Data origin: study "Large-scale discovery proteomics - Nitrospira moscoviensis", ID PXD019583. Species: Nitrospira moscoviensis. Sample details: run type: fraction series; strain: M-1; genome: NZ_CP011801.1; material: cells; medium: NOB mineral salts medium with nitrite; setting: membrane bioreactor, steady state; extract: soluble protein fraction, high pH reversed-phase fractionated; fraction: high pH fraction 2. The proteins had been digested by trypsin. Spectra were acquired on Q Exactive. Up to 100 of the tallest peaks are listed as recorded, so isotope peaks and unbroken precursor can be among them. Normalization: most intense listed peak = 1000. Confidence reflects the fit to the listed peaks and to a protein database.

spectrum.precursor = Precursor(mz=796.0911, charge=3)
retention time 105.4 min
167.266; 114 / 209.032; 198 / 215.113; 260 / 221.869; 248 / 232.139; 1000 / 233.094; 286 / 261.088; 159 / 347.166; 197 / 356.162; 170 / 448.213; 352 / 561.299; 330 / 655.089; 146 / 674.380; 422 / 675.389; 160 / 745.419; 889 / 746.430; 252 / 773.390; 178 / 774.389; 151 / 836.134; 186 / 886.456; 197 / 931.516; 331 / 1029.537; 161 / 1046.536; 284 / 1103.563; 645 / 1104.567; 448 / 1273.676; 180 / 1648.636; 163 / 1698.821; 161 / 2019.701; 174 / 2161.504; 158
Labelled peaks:
232.139  y2 +GR
347.166  y3 +D
448.213  y4 +T
561.299  y5 +L
674.380  y6 +L
745.419  y7 +A
931.516  y9 +SV
1046.536  y10 +D
1103.563  y11 +G
1273.676  y13 +GL
261.088  b2 +EM
773.390  b8
886.456  b9 +I
215.113  y2-NH3
1029.537  y10-NH3
356.162  b3-H2O
233.094  a2
675.389  y6 isotope
774.389  b8 isotope
1104.567  y11 isotope
ID: EMLGVTAAIVGAGLGDSVALLTDGR
Match confidence: high, 99%
Elemental formula: C102H176N28O35S; Calculated mass: 2385.2574 Da; Error: -2.5 ppm; Taxon: Nitrospira moscoviensis; Residues whose order the peaks leave open: E1-M2, L3-A8, V10-A12, G13-L14, S17-V18, G24-R25